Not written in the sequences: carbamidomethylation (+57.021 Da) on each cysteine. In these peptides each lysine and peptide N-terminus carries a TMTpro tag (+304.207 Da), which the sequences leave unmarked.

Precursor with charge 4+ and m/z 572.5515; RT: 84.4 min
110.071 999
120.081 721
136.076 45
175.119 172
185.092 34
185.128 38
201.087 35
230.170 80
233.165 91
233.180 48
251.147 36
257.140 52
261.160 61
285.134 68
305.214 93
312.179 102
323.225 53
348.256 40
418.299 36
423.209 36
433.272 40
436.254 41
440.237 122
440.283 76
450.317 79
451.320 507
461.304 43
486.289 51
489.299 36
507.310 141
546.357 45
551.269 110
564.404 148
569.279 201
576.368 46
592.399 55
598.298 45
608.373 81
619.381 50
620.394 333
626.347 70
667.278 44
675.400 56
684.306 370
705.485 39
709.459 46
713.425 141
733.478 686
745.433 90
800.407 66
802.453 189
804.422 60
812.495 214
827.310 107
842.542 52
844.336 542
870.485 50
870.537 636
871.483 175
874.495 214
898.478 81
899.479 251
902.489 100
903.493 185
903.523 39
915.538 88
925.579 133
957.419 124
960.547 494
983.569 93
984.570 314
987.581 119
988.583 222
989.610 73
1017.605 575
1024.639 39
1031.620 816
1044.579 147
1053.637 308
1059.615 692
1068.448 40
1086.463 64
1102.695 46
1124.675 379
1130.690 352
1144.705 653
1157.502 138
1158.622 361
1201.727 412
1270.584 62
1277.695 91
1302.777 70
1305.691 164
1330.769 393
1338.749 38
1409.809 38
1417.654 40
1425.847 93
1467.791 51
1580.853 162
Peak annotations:
| m/z | ion |
|---|---|
| 175.119 | y1 +R |
| 312.179 | y2 +H |
| 440.237 | y3 +Q |
| 569.279 | y4 +E |
| 684.306 | y5 +D |
| 844.336 | y6 +C |
| 957.419 | y7 +I |
| 1086.463 | y8 +E |
| 1157.502 | y9 +A |
| 1270.584 | y10 +L |
| 1417.654 | y11 +F |
| 507.310 | b2 +TT |
| 620.394 | b3 +L |
| 733.478 | b4 +L |
| 870.537 | b5 +H |
| 1017.605 | b6 +F |
| 1130.690 | b7 +L |
| 1201.727 | b8 +A |
| 1330.769 | b9 +E |
| 802.453 | b11^2+ +IC |
| 423.209 | y3-NH3 |
| 551.269 | y4-H2O |
| 667.278 | y5-NH3 |
| 827.310 | y6-NH3 |
| 1068.448 | y8-H2O |
| 489.299 | b2-H2O |
| 1425.847 | b10-H2O |
| 713.425 | b10-H2O^2+ |
| 592.399 | a3 |
| 705.485 | a4 |
| 842.542 | a5 |
| 989.610 | a6 |
| 1102.695 | a7 |
| 1302.777 | a9 |
| 185.128 | LA internal |
| 201.087 | AE internal |
| 233.165 | FL-CO internal |
| 257.140 | HF-CO internal |
| 261.160 | FL internal |
| 285.134 | HF internal |
| 110.071 | imm(H) |
| 120.081 | imm(F) |
| 305.214 | tag ion |
Proposed peptide: TTLLHFLAEICDEQHR, 0.99
Chemical formula: C94[13C]7H160N26[15N]2O30S | Intensity explained: 50% | Precursor neutral mass: 2286.177 Da

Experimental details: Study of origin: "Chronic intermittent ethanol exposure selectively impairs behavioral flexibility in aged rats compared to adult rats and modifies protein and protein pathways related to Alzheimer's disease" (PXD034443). The sample was taken from Rattus norvegicus. Digestion was done with trypsin. Spectra were acquired on Q Exactive HF.